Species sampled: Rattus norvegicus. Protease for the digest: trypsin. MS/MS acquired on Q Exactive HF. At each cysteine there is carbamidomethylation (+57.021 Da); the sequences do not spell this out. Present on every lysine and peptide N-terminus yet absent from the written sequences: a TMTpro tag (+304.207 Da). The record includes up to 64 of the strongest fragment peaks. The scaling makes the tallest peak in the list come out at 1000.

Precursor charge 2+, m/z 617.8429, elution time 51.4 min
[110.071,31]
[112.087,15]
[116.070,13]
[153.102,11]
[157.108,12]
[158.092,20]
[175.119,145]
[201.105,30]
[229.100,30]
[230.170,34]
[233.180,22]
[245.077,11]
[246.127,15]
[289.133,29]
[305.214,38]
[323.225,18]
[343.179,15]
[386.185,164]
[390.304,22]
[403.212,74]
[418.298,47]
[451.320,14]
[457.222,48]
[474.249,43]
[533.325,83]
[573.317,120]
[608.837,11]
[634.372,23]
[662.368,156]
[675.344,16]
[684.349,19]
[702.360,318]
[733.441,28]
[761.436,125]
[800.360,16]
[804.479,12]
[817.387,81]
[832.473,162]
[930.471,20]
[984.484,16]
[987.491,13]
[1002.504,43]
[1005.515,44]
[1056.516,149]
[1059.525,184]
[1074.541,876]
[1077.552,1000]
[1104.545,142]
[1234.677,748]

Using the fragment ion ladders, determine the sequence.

Precursor neutral mass is 1233.671 Da (m/z 617.8429, charge state 2+).

With water plus a proton (19.018) as the starting point, the y ladder from the C-terminus reads:
y1 175.119: +156.101 = R
y3 403.212: +228.093 = perhaps D + L/I, or E + V, or M + P, or N + N (order unknown)
y4 474.249: +71.037 = A
y5 573.317: +99.068 = V
y6 702.360: +129.043 = E
y7 817.387: +115.027 = D
Remainder from the last y ion to MH+: 417.29 = L/I with the terminal +304.21

Reading from the N-terminal end, the b series starts at a proton (1.007):
b1 418.298: +417.291 = L/I with the terminal +304.21
b2 533.325: +115.027 = D
b3 662.368: +129.043 = E
b4 761.436: +99.068 = V
b5 832.473: +71.037 = A
From the last b ion to the whole peptide (MH+, less water): 384.19 = a gap of unknown composition

Together the steps give LDEVA<gap 228.093>R, with each open stretch written as its mass. Read L as L or I.

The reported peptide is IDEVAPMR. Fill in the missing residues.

PM accounts for the 228.093 gap (calc. 228.093).
Calculated mass 1233.671 Da; observed 1233.671 Da.

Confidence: 0.99
Interpreted peaks:
112.087	imm R-NH3
157.108	y1-H2O
158.092	y1-NH3
175.119	y1
289.133	y2-NH3
305.214	tag ion
386.185	y3-NH3
390.304	a1
403.212	y3
418.298	b1
457.222	y4-NH3
474.249	y4
533.325	b2
573.317	y5
608.837	parent-H2O²⁺
634.372	a3
662.368	b3
684.349	y6-H2O
702.360	y6
733.441	a4
761.436	b4
800.360	y7-NH3
804.479	a5
817.387	y7
832.473	b5
1234.677	parent